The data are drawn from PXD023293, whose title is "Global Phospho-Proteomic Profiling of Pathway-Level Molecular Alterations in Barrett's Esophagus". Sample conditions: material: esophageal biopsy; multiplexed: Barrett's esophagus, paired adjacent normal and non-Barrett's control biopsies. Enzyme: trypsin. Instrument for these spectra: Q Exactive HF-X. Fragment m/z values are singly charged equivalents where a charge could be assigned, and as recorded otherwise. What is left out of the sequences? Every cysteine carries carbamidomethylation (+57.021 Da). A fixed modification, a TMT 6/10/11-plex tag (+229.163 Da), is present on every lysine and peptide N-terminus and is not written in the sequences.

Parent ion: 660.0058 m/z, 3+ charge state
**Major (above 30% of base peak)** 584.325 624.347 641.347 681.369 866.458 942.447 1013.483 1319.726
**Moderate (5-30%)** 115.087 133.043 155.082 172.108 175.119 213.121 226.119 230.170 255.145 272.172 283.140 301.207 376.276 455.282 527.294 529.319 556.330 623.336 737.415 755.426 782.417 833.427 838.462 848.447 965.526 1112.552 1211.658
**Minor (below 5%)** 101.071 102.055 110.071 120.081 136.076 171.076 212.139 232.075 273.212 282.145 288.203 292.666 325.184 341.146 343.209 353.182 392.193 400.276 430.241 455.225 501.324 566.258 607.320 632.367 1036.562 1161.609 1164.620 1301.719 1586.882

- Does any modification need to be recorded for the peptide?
  No modification to report.

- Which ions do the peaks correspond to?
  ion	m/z
b5	641.347
b7	866.458
b4	584.325
y6	624.347
y10	1013.483
y9	942.447
y7	681.369
int PQ	226.119
y8	782.417
b1	301.207
whole tag	230.170
y5	527.294
int GPQ	283.140
b8	965.526
y2	272.172
y3++	172.108
b7-H2O	848.447
int PG	155.082
b3	455.282
y1	175.119
b5-H2O	623.336
y11	1112.552
y2-NH3	255.145
immonium C(cam)	133.043
a7	838.462
a4	556.330
b9	1036.562
y4	430.241
int PGEGPQ	566.258
a1	273.212
y3	343.209
int TGPP	353.182
int PQV	325.184
y6-NH3	607.320
immonium Q	101.071
int AC	232.075
int PGEG	341.146
immonium E	102.055
int PPS	282.145

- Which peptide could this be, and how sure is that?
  {"APGEGPQVACTGPPSAPR": 0.99}

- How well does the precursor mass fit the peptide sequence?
  Theoretical m/z = 660.0053, thus error = +0.7 ppm.

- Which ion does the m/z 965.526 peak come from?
  The peak at m/z 965.526 belongs to b8, i.e. the first 8 residues (APGEGPQV), charge 1+.

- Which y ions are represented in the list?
  y1, y2, y3, y4, y5, y6, y7, y8, y9, y10 and y11.

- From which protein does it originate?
  Ephrin type-A receptor 1 (EPHA1, P21709), residues 320 to 337.